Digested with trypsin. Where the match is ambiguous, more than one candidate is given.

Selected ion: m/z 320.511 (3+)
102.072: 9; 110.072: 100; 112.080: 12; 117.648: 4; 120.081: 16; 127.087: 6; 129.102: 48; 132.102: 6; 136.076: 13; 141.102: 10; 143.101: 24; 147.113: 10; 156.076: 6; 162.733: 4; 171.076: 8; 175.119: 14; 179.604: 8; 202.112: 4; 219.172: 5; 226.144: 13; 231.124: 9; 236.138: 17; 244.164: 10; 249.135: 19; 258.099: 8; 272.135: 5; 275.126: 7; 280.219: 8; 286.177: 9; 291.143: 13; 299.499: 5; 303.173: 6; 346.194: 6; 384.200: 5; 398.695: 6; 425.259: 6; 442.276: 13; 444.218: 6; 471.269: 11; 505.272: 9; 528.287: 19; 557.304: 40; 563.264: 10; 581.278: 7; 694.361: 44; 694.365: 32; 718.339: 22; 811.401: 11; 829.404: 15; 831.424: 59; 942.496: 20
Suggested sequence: KHHIDGPR
ID confidence: 0.99
Modifications: none
Monoisotopic mass: 958.5097 Da
Interpreted peaks: 175.119 is y1 | 444.218 is y4 | 557.304 is y5 | 694.361 is y6 | 831.424 is y7 | 202.112 is b3++ | 249.135 is b2-NH3 | 384.200 is b7-H2O++ | 110.072 is immonium H